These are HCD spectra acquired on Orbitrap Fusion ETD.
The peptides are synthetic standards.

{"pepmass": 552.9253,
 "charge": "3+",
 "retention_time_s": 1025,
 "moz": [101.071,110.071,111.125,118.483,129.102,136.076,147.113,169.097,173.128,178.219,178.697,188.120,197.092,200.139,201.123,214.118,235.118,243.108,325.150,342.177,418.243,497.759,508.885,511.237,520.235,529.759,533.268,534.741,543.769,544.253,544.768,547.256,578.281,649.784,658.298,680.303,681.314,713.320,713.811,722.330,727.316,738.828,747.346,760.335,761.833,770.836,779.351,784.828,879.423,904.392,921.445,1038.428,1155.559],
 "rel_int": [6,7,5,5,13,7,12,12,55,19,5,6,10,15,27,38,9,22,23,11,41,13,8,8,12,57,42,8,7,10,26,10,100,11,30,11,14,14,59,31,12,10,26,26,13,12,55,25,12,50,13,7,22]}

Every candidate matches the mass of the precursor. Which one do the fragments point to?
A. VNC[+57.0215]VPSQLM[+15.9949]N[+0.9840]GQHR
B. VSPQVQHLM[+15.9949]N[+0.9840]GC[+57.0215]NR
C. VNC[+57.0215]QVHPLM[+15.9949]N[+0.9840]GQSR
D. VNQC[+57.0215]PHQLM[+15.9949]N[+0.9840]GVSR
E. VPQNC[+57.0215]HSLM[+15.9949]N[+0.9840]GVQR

Answer: D

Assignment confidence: 99%
Fragment assignments:
m/z 101.071: imm(Q)
m/z 110.071: imm(H)
m/z 197.092: b2-NH3
m/z 214.118: b2
m/z 235.118: int(PH)
m/z 243.108: int(NQ)
m/z 325.150: b3-NH3
m/z 342.177: b3
m/z 418.243: y4
m/z 497.759: y9-CH4SO 2+
m/z 529.759: y9 2+
m/z 533.268: y5
m/z 578.281: y10 2+
m/z 649.784: y11-NH3 2+
m/z 658.298: y11 2+
m/z 680.303: y6
m/z 713.320: y12-H2O 2+
m/z 713.811: y12-NH3 2+
m/z 722.330: y12 2+
m/z 747.346: y13-CH4SO 2+
m/z 770.836: y13-NH3 2+
m/z 779.351: y13 2+
m/z 921.445: y8
m/z 1155.559: y10